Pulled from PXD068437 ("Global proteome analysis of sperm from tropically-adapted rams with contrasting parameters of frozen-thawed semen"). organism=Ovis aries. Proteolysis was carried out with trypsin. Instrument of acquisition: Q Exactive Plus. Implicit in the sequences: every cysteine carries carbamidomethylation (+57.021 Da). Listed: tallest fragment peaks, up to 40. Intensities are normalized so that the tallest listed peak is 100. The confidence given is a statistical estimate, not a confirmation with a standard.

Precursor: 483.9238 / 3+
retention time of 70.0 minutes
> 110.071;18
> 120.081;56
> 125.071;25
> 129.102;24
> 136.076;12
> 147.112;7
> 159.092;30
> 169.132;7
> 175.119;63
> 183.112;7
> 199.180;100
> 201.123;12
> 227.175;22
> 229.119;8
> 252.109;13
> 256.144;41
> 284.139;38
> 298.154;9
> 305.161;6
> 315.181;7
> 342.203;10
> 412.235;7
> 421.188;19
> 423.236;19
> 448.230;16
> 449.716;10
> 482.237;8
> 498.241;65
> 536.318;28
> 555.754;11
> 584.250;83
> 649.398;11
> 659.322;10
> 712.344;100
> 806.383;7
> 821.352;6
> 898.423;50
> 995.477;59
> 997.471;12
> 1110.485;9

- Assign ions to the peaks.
  136.076 immonium Y, 159.092 immonium W, 175.119 y1, 199.180 a2, 201.123 internal ID-CO, 227.175 b2, 229.119 internal ID, 256.144 internal PW-CO, 284.139 internal PW, 315.181 internal WK, 342.203 internal IID, 412.235 internal PWK, 421.188 y3, 449.716 y6(2+), 498.241 y7(2+), 555.754 y8(2+), 584.250 y4, 712.344 y5, 898.423 y6, 995.477 y7

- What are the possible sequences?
  1. IIIDPWKYMDR | 0.99

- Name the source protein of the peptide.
  Uncharacterized protein (A0AC11DZQ5), residues 55 to 65.